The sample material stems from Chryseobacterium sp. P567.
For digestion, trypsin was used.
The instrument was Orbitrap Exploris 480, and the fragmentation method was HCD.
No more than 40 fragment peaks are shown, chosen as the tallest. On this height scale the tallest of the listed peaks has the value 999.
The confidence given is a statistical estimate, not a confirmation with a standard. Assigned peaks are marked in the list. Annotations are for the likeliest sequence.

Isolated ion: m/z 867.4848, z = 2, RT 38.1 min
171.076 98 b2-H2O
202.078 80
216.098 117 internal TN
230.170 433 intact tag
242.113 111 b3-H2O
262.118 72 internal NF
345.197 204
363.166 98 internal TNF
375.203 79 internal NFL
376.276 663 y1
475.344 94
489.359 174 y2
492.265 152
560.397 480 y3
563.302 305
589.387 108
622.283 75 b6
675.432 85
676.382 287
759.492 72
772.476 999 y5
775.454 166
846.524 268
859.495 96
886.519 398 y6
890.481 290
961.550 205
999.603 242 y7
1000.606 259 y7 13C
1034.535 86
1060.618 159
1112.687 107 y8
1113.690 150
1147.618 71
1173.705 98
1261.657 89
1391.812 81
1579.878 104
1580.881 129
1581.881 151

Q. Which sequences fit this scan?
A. TSATNFLLNPDALK(tmt) - very high, 99%

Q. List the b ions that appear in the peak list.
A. b6.

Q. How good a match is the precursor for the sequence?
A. Theoretical m/z = 867.4854, thus error = -0.7 ppm.

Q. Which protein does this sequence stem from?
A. Dipeptidyl-peptidase (AOB46_08840, A0A0N0IWX9, Chryseobacterium indologenes), residues 490 to 503; the same sequence is also encoded elsewhere (other genes: 2).